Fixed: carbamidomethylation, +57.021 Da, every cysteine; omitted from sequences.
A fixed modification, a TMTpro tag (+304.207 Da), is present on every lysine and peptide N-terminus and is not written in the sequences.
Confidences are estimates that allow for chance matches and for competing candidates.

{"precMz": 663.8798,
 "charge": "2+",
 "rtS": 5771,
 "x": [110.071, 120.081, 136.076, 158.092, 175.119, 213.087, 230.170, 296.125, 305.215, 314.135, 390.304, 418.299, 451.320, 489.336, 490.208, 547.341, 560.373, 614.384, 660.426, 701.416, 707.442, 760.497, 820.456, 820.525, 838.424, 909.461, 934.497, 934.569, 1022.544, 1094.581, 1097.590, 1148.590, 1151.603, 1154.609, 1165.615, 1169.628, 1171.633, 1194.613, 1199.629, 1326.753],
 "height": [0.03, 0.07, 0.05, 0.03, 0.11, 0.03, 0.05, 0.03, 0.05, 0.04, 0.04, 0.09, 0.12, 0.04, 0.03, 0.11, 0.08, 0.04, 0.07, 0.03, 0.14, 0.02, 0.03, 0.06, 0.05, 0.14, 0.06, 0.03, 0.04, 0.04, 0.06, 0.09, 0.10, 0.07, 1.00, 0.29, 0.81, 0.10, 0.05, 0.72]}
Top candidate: LAAFLNSMR
P(correct): 99%
Mods: only the fixed ones; Calculated monoisotopic mass: 1325.7450 Da; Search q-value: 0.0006; Order not fixed by the main ion series: S7-M8
Peak labels: {"precursor+": 1326.75, "b4+": 707.44, "y8+": 909.46, "y1+": 175.12, "b1+": 418.30, "b3+": 560.37, "imm(F)": 120.08, "b5+": 820.53, "cleaved tag": 305.22, "y7+": 838.42, "a1+": 390.30, "b2+": 489.34, "y4-NH3+": 490.21, "y1-NH3+": 158.09, "b6+": 934.57}

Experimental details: Sample species: Rattus norvegicus. Sample details: material: hippocampus; time: young adult (8 weeks old at start); tmt mix: ethanol gavage and water gavage rats; fraction: 3. The protease used was trypsin. Spectrometer: Q Exactive HF.